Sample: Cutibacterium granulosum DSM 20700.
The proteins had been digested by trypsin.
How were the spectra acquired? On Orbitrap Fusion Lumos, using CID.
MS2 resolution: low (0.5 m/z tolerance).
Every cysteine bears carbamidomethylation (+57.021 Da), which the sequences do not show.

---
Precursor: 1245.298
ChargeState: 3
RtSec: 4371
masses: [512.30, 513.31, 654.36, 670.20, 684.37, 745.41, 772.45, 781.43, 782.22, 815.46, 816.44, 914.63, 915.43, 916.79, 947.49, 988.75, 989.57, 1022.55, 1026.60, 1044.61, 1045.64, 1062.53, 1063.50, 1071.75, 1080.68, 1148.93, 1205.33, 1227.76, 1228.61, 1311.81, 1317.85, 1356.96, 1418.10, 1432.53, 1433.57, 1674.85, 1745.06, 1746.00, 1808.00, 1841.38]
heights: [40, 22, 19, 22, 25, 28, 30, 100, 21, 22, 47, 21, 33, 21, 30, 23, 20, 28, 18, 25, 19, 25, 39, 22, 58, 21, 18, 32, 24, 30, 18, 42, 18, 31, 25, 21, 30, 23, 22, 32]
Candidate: KAGEPDDLWLRPEIFEQLATLSSDGALPGDHVTR
Probability correct: 60%
Fragment matches:
y4	512.30
y6	684.37
y7	781.43
y9-H2O or b26+++	947.49
y10	1022.55
y13	1311.81
b24++	1356.96
y30++	1674.85